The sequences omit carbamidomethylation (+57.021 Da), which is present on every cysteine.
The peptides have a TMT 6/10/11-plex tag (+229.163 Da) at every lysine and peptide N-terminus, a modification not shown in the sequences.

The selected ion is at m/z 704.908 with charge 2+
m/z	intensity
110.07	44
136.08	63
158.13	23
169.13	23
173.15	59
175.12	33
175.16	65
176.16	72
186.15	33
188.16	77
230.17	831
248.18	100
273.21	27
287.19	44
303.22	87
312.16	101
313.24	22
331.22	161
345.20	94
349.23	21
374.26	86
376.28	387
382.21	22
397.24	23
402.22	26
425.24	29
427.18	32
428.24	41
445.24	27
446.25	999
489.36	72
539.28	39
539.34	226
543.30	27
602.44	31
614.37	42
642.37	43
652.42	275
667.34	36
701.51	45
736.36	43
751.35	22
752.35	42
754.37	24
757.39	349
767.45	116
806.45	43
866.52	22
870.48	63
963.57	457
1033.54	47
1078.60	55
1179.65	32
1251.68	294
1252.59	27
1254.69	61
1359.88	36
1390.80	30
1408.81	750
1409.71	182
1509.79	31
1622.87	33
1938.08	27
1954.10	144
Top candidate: TDPVDIYK (confidence 0.99)
Calculated monoisotopic mass: 1407.8015 Da
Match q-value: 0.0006
From protein: Ras GTPase-activating-like protein IQGAP1 (IQGAP1, P46940)
Residues: 1089-1096
Observed mass: 1407.801 Da
Order taken from the database: none
Annotated peaks: 446.25 b2, 230.17 whole tag, 1408.81 prec, 963.57 y6, 376.28 y1, 757.39 b5, 652.42 y3, 539.34 y2, 331.22 b1, 767.45 y4, 312.16 internal DPV, 303.22 a1, 870.48 b6, 136.08 Y immonium, 1078.60 y7, 1033.54 b7, 642.37 b4, 614.37 a4, 428.24 b2-H2O, 427.18 internal DPVD, 425.24 internal PVDI, 543.30 b3, 866.52 y5

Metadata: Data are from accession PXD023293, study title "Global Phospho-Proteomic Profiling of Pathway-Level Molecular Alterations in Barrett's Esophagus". Taxonomy: Homo sapiens. Experimental condition: material: esophageal biopsy; multiplexed: Barrett's esophagus, paired adjacent normal and non-Barrett's control biopsies. Protease used: trypsin. Measurements were performed with Q Exactive HF-X as the instrument. Processing: isotope clusters collapsed and converted to charge 1; other peaks left as measured.